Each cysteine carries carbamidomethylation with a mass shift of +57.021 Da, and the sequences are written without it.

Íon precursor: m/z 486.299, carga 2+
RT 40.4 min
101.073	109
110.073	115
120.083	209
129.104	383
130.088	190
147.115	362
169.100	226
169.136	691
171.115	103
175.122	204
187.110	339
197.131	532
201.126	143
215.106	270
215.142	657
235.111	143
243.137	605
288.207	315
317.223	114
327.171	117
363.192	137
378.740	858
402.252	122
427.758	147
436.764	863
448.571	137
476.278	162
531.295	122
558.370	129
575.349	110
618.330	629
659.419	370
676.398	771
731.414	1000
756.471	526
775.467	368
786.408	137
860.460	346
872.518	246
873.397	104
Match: VPVTVLTDK
Probability: 99%
PTMs: none
Calculated mass: 970.5699 Da
Matched intensity: 38%
Bond coverage: 7 of 8
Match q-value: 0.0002
Precursor neutral mass: 970.583 Da
Assignments:
- y1-H2O, 129.104
- y1-NH3, 130.088
- y1, 147.115
- a2, 169.136
- b2, 197.131
- y3, 363.192
- y8-H2O²⁺, 427.758
- y8²⁺, 436.764
- y4, 476.278
- y5, 575.349
- y6, 676.398
- y7, 775.467
- y8, 872.518
Further peaks fit a co-eluting peptide: VDPTQIGIK [z=2] - b2 215.106, y3 317.223, y5 558.370, y6 659.419, y7 756.471

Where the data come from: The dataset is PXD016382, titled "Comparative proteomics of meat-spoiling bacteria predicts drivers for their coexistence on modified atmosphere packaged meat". Experimental condition: material: bacterial cells; medium: meat simulation medium; time: exponential growth phase. Cleavage enzyme: trypsin. Fragmentation by HCD; spectra measured on Q Exactive HF-X.